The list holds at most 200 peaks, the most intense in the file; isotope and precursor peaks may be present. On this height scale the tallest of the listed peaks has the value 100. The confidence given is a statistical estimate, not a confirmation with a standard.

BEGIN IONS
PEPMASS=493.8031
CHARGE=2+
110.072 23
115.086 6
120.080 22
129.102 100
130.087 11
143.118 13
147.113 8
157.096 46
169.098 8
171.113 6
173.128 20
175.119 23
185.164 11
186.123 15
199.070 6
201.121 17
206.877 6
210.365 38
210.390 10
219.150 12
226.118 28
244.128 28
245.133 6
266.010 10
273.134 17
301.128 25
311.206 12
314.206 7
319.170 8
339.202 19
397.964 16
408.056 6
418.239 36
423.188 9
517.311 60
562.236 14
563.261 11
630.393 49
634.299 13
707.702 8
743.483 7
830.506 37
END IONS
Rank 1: GVSLIVVGSR
How sure: 0.99
Modifications: none
Monoisotopic mass: 985.5920 Da
Precursor mass error: -0.4 ppm
Share of listed intensity explained: 59%
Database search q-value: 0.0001
From protein: Universal stress protein YxiE (yxiE, P42297)
Species: Bacillus subtilis
Neutral mass: 985.592 Da
Ion assignments: 175.119: y1 | 319.170: y3 | 418.239: y4 | 517.311: y5 | 630.393: y6 | 743.483: y7 | 830.506: y8 | 157.096: b2 | 244.128: b3 | 226.118: b3-H2O | 339.202: b4-H2O | 129.102: a2 | 173.128: SL-CO internal | 201.121: SL internal | 314.206: SLI internal | 245.133: b3 isotope

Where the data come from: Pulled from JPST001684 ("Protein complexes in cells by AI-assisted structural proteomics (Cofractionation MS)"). Species: Bacillus subtilis subsp. subtilis str. 168. Recorded for this sample: strain: 168. Protein digestion was performed with trypsin. The peptides were measured on Q Exactive.